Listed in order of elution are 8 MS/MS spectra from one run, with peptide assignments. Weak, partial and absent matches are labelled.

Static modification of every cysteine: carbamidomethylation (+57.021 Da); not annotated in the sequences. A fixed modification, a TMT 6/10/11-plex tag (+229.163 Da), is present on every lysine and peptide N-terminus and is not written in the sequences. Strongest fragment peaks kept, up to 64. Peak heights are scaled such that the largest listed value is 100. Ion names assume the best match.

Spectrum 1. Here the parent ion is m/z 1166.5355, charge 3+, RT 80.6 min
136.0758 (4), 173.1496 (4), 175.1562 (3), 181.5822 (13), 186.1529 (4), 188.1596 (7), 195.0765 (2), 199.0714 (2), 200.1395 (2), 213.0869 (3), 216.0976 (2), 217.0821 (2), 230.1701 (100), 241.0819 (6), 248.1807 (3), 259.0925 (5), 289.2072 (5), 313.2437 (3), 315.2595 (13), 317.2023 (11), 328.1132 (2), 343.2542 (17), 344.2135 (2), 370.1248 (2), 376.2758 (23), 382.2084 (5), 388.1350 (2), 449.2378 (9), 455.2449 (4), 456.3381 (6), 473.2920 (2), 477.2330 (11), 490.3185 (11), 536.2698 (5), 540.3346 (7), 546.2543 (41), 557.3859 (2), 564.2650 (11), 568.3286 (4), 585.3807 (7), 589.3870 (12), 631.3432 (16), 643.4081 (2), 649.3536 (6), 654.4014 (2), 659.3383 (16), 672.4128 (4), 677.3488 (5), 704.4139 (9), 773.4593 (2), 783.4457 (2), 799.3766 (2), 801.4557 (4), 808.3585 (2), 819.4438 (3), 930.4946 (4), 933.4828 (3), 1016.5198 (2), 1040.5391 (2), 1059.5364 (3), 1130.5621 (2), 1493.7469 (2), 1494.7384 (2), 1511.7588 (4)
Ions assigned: 376.2758 -> y_1; 799.3766 -> y_10^2+; 343.2542 -> b_1; 456.3381 -> b_2; 585.3807 -> b_3; 672.4128 -> b_4; 801.4557 -> b_5; 930.4946 -> b_6; 1059.5364 -> b_7; 643.4081 -> y_3-NH3; 654.4014 -> b_4-H2O; 783.4457 -> b_5-H2O; 315.2595 -> a_1; 557.3859 -> a_3; 773.4593 -> a_5; 136.0758 -> immonium Y; 230.1701 -> intact tag
Suggested sequence: IIESEEET[+79.9663]NINSDDEEEEEEYQRK via the M+2 peak
Match confidence: 35%
Close rivals: IIESEEETNINS[+79.9663]DDEEEEEEYQRK via the M+2 peak, 35%; IIESEEETNINSDDEEEEEEY[+79.9663]QRK via the M+2 peak, 15%

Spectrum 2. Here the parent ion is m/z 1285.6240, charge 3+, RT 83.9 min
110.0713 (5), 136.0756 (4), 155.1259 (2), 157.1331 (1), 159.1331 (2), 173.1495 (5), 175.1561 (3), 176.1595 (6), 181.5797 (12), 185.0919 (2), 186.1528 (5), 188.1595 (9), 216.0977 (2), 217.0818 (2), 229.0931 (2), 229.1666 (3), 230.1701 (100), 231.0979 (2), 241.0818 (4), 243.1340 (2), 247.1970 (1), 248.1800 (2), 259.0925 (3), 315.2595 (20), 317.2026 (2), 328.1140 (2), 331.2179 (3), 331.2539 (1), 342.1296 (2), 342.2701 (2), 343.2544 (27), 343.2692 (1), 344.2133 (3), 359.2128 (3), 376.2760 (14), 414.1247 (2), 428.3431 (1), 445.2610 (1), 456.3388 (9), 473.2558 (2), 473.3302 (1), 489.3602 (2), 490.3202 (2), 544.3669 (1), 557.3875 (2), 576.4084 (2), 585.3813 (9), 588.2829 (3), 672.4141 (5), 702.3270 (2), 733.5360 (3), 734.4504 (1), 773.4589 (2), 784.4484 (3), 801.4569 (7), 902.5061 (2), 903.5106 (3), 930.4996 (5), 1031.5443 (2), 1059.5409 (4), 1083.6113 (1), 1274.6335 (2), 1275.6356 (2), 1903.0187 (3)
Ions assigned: 376.2760 -> y_1; 733.5360 -> y_2; 784.4484 -> y_8^2+; 343.2544 -> b_1; 456.3388 -> b_2; 585.3813 -> b_3; 672.4141 -> b_4; 801.4569 -> b_5; 930.4996 -> b_6; 1059.5409 -> b_7; 1274.6335 -> b_9; 315.2595 -> a_1; 428.3431 -> a_2; 557.3875 -> a_3; 773.4589 -> a_5; 902.5061 -> a_6; 1031.5443 -> a_7; 136.0756 -> immonium Y; 230.1701 -> intact tag; 903.5106 -> a_6 M+1; 1275.6356 -> b_9 M+1
Suggested sequence: IIESEEETNINS[+79.9663]DDEEEEEEYQRKK via the M+2 peak
Match confidence: 65%
Close rivals: IIESEEETNINSDDEEEEEEY[+79.9663]QRKK via the M+2 peak, 15%; IIESEEET[+79.9663]NINSDDEEEEEEYQRKK via the M+2 peak, 5%

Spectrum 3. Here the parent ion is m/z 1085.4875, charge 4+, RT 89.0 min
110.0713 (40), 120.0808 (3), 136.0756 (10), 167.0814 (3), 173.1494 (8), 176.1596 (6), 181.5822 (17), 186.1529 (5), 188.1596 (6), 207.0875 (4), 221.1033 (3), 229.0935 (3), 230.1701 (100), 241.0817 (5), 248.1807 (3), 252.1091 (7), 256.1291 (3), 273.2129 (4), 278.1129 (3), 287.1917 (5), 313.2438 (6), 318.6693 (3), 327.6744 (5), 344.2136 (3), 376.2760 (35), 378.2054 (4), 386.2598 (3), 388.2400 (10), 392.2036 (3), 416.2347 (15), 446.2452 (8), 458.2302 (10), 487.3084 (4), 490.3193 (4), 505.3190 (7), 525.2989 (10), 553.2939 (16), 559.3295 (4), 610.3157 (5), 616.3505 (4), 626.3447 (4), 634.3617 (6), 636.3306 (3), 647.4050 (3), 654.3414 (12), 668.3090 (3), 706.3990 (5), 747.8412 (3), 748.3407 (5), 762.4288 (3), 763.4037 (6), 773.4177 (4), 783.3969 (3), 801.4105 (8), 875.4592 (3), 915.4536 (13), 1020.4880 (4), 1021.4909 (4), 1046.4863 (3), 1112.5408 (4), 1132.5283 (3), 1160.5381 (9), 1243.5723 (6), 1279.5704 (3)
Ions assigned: 376.2760 -> y_1; 505.3190 -> y_2; 634.3617 -> y_3; 763.4037 -> y_4; 1021.4909 -> y_6; 1279.5704 -> y_8; 875.4592 -> y_10^2+; 287.1917 -> b_1; 416.2347 -> b_2; 553.2939 -> b_3; 654.3414 -> b_4; 327.6744 -> b_4^2+; 801.4105 -> b_5; 915.4536 -> b_6; 458.2302 -> b_6^2+; 1046.4863 -> b_7; 1160.5381 -> b_8; 487.3084 -> y_2-H2O; 616.3505 -> y_3-H2O; 1132.5283 -> y_7-H2O; 636.3306 -> b_4-H2O; 318.6693 -> b_4-H2O^2+; 783.3969 -> b_5-H2O; 392.2036 -> b_5-H2O^2+; 1243.5723 -> b_9-CH4SO; 388.2400 -> a_2; 525.2989 -> a_3; 626.3447 -> a_4; 773.4177 -> a_5; 229.0935 -> internal NN; 252.1091 -> internal HN; 278.1129 -> internal NY; 110.0713 -> immonium H; 120.0808 -> immonium F; 136.0756 -> immonium Y; 230.1701 -> intact tag
Suggested sequence: GEHTFNMNM[+15.9949]HNYNNNS[+79.9663]EVELKEEEEEEEK via the M+2 peak
Match confidence: 70%
Close rivals: GEHTFNMNM[+15.9949]HNY[+79.9663]NNNSEVELKEEEEEEEK via the M+2 peak, 25%

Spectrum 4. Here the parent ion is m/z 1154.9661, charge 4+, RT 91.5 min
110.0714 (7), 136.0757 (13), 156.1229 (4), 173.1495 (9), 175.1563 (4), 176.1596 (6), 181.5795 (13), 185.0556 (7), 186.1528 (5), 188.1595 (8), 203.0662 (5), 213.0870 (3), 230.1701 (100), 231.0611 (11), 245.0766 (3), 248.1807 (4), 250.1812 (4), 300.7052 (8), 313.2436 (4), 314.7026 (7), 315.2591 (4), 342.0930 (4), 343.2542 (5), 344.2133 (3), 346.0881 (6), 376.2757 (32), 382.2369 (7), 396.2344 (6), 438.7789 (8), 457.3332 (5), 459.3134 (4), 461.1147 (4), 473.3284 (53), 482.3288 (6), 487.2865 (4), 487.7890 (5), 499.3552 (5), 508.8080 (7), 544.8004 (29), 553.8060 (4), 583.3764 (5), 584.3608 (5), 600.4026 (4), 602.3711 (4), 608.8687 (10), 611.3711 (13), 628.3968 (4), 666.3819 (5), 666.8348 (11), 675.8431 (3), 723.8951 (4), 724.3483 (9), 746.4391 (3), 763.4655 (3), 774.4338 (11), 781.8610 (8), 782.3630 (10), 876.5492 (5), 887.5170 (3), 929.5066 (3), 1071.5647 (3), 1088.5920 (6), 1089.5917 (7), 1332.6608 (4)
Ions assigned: 376.2757 -> y_1; 473.3284 -> y_2; 602.3711 -> y_3; 608.8687 -> y_6^2+; 666.3819 -> y_7^2+; 723.8951 -> y_8^2+; 343.2542 -> b_1; 499.3552 -> b_2; 250.1812 -> b_2^2+; 628.3968 -> b_3; 314.7026 -> b_3^2+; 396.2344 -> b_4^2+; 584.3608 -> y_3-H2O; 482.3288 -> b_2-NH3; 611.3711 -> b_3-NH3; 774.4338 -> b_4-NH3; 887.5170 -> b_5-NH3; 487.2865 -> b_6-H3PO4^2+; 1088.5920 -> b_7-H3PO4; 544.8004 -> b_7-H3PO4^2+; 1332.6608 -> b_9-H3PO4; 666.8348 -> b_9-H3PO4^2+; 724.3483 -> b_10-H3PO4^2+; 781.8610 -> b_11-H3PO4^2+; 315.2591 -> a_1; 600.4026 -> a_3; 203.0662 -> internal DD-CO; 231.0611 -> internal DD; 245.0766 -> internal DE; 346.0881 -> internal DDD; 461.1147 -> internal DDDD; 136.0757 -> immonium Y; 230.1701 -> intact tag; 487.7890 -> b_6-H3PO4^2+ M+1; 782.3630 -> b_11-H3PO4^2+ M+1; 1089.5917 -> b_7-H3PO4 M+1
Suggested sequence: LREYLS[+79.9663]DEDDDEDDDDDDDDDDDDDDKEQEPK via the M+1 peak
Match confidence: 90%
Close rivals: nothing close
PTMs: phosphorylation on S6 | Explained intensity: 74%

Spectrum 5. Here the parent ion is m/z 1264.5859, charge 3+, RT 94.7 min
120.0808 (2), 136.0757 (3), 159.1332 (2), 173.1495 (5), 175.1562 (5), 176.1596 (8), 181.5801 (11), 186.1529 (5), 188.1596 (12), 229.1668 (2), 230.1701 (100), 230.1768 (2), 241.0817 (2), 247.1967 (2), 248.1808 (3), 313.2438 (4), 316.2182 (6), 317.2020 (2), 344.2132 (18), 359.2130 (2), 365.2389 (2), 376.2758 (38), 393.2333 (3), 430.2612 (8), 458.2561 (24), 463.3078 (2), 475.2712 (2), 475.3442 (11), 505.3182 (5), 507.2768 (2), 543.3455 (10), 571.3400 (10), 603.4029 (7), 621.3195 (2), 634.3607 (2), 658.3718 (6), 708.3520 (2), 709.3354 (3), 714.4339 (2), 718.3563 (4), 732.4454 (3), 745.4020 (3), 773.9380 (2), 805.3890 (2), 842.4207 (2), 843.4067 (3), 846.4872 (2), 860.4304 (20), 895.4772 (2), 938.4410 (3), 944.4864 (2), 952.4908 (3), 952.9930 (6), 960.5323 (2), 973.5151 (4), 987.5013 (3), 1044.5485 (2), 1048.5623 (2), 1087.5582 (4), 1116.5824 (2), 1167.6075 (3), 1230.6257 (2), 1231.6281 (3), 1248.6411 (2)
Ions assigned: 376.2758 -> y_1; 475.3442 -> y_2; 603.4029 -> y_3; 732.4454 -> y_4; 846.4872 -> y_5; 960.5323 -> y_6; 344.2132 -> b_1; 458.2561 -> b_2; 571.3400 -> b_3; 658.3718 -> b_4; 745.4020 -> b_5; 860.4304 -> b_6; 973.5151 -> b_7; 1087.5582 -> b_8; 952.4908 -> b_13^2+; 714.4339 -> y_4-H2O; 1116.5824 -> y_8-H3PO4; 1230.6257 -> y_9-H3PO4; 842.4207 -> b_6-H2O; 843.4067 -> b_6-NH3; 316.2182 -> a_1; 430.2612 -> a_2; 543.3455 -> a_3; 230.1701 -> intact tag; 952.9930 -> b_13^2+ M+1; 1231.6281 -> y_9-H3PO4 M+1
Suggested sequence: NNISSDINTKNEDS[+79.9663]IS[+79.9663]INSS[+79.9663]NNEQVK
Match confidence: 40%
Close rivals: NNISSDINTKNEDS[+79.9663]IS[+79.9663]INS[+79.9663]SNNEQVK, 40%

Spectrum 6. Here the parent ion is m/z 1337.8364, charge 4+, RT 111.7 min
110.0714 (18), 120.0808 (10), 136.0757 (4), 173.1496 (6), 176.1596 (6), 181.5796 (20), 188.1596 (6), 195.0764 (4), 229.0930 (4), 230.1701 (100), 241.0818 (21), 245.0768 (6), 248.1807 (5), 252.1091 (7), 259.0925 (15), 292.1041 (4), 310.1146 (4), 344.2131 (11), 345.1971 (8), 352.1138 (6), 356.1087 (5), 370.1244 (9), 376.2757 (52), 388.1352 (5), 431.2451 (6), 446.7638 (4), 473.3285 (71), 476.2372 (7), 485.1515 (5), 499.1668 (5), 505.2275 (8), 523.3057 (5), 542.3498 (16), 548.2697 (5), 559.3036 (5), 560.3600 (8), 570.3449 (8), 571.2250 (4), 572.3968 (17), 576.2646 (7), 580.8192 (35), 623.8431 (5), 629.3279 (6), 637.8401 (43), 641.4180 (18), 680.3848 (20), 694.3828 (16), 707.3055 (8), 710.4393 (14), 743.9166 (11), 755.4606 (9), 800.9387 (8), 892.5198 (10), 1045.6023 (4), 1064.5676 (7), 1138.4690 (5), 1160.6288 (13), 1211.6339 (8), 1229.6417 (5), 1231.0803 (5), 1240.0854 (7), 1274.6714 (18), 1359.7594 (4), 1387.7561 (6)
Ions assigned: 376.2757 -> y_1; 473.3285 -> y_2; 344.2131 -> b_1; 431.2451 -> b_2; 559.3036 -> b_3; 1045.6023 -> b_5; 523.3057 -> b_5^2+; 1160.6288 -> b_6; 580.8192 -> b_6^2+; 1274.6714 -> b_7; 637.8401 -> b_7^2+; 1387.7561 -> b_8; 694.3828 -> b_8^2+; 743.9166 -> b_9^2+; 800.9387 -> b_10^2+; 542.3498 -> y_3-H3PO4; 641.4180 -> y_4-H3PO4; 755.4606 -> y_5-H3PO4; 892.5198 -> y_6-H3PO4; 446.7638 -> y_6-H3PO4^2+; 1064.5676 -> y_8-H3PO4; 1211.6339 -> y_9-H3PO4; 629.3279 -> b_7-NH3^2+; 1359.7594 -> a_8; 229.0930 -> internal NN; 241.0818 -> internal EE-H2O; 245.0768 -> internal ED; 252.1091 -> internal HN; 259.0925 -> internal EE; 310.1146 -> internal GDH; 370.1244 -> internal EEE-H2O; 388.1352 -> internal EEE; 505.2275 -> internal EDFL; 110.0714 -> immonium H; 120.0808 -> immonium F; 230.1701 -> intact tag
Suggested sequence: NSQKEDNIVNNNNDNNDDDEEEEEEEEDFLFGDHNVS[+79.9663]PK via the M+1 peak
Match confidence: 75%
Close rivals: nothing close

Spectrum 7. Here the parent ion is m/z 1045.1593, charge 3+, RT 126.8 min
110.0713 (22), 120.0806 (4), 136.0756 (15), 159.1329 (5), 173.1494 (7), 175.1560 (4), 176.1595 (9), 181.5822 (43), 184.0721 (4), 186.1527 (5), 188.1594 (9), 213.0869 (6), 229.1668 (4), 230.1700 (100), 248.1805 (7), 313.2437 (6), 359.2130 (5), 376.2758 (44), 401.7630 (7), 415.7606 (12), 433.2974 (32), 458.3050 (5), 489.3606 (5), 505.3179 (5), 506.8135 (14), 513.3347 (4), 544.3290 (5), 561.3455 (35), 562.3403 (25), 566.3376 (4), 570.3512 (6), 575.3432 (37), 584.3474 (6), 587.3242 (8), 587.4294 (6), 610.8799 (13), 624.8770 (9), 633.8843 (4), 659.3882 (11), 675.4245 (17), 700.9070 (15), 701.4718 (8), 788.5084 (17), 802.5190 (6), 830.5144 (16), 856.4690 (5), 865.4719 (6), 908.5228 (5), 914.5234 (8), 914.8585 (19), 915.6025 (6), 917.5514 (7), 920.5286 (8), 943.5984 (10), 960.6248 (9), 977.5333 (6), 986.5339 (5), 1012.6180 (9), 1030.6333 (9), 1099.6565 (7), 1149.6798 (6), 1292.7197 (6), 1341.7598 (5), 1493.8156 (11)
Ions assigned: 376.2758 -> y_1; 433.2974 -> y_2; 562.3403 -> y_3; 675.4245 -> y_4; 788.5084 -> y_5; 917.5514 -> y_6; 1030.6333 -> y_7; 587.4294 -> b_1; 701.4718 -> b_2; 830.5144 -> b_3; 415.7606 -> b_3^2+; 943.5984 -> b_4; 544.3290 -> y_3-H2O; 1099.6565 -> y_8-H3PO4; 1341.7598 -> y_12-H3PO4; 1012.6180 -> b_5-H3PO4; 506.8135 -> b_5-H3PO4^2+; 1149.6798 -> b_6-H3PO4; 575.3432 -> b_6-H3PO4^2+; 624.8770 -> b_7-H3PO4^2+; 802.5190 -> a_3; 915.6025 -> a_4; 110.0713 -> immonium H; 230.1700 -> intact tag
Suggested sequence: KNEIS[+79.9663]HVS[+79.9663]T[+79.9663]GGGAS[+79.9663]LELLEGK
Match confidence: 99%
Close rivals: nothing close
PTMs: phosphorylation on S5, phosphorylation on S8, phosphorylation on T9 and phosphorylation on S14 | Explained intensity: 55%

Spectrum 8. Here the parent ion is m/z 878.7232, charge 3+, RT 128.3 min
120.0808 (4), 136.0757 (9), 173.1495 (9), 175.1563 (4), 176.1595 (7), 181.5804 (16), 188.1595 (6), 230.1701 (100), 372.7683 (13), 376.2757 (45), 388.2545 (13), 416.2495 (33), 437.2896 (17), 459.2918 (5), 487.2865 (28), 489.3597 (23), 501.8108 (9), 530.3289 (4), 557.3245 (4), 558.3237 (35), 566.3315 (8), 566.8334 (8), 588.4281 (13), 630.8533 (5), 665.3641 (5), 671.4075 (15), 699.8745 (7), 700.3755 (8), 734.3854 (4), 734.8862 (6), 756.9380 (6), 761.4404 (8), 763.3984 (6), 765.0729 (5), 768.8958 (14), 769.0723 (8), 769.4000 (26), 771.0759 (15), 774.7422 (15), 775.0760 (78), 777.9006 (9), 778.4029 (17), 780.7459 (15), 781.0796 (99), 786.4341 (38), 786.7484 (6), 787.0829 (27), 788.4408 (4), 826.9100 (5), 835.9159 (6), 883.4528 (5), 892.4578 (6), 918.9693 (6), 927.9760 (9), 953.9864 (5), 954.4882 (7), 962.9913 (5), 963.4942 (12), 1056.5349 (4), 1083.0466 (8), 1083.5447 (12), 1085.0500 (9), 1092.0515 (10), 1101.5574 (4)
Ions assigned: 376.2757 -> y_1; 489.3597 -> y_2; 588.4281 -> y_3; 372.7683 -> y_4^2+; 437.2896 -> y_5^2+; 501.8108 -> y_6^2+; 566.3315 -> y_7^2+; 630.8533 -> y_8^2+; 416.2495 -> b_1; 487.2865 -> b_2; 558.3237 -> b_3; 671.4075 -> b_4; 786.4341 -> b_5; 557.3245 -> y_7-H2O^2+; 665.3641 -> y_9-H3PO4^2+; 388.2545 -> a_1; 459.2918 -> a_2; 530.3289 -> a_3; 230.1701 -> intact tag; 566.8334 -> y_7^2+ M+1
Suggested sequence: WAAIDSS[+79.9663]S[+79.9663]S[+79.9663]EEEERVIK
Match confidence: 50%
Close rivals: WAAIDS[+79.9663]SS[+79.9663]S[+79.9663]EEEERVIK, 25%; WAAIDS[+79.9663]S[+79.9663]SS[+79.9663]EEEERVIK, 20%

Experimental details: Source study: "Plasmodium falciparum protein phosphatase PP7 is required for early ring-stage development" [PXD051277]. This sample is of Plasmodium falciparum 3D7 origin. Conditions of this sample: strain: 3D7 DiCre PP7-HA:loxP; material: schizonts (saponin-lysed parasite pellet); medium: RPMI 1640 with Albumax II in human erythrocytes; extract: SMOAC phosphopeptide enrichment, basic reversed-phase fractionation; tmt channels: vehicle (DMSO) vs rapamycin-induced PP7 disruption, 5 each; fraction: fraction 4. Proteolysis: trypsin. MS/MS on Orbitrap Eclipse, fragmentation by HCD.